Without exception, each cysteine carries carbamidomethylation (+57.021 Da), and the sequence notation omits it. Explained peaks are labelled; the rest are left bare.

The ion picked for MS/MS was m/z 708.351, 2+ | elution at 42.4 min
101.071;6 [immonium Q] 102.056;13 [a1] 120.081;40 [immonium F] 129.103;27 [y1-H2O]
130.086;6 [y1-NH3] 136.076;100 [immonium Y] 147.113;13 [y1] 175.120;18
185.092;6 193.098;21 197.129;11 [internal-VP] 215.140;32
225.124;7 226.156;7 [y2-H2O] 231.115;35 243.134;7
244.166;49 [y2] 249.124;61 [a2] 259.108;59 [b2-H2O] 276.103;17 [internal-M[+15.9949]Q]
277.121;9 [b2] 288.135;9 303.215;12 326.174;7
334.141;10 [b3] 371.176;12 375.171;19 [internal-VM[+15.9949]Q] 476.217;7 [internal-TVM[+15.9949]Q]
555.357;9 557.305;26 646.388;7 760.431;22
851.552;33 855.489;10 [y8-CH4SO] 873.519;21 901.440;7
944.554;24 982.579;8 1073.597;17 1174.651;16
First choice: EFGYTTVM[+15.9949]QVPK - good, 90%
PTMs: oxidation on M8 | Formula: C64H98N14O20S | Explained intensity: 57% | Bond coverage: 4 of 11 | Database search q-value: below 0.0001 | Protein match: Large ribosomal subunit protein uL5 (rplE, A0AA87TFT1) | Protein positions: 23-34 | Residues whose order the peaks leave open: E1-F2, Y4-V10
Likely co-fragmented peptide: ELTEALNTLEKR (2+, m/z 708.89): y1 175.120, b2 243.134, y2 303.215, y5 646.388, y6 760.431, y7 873.519, y8 944.554, y9 1073.597, y10 1174.651

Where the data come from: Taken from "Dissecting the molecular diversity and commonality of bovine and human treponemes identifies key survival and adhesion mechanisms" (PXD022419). The digest was prepared with trypsin. MS used: Q Exactive.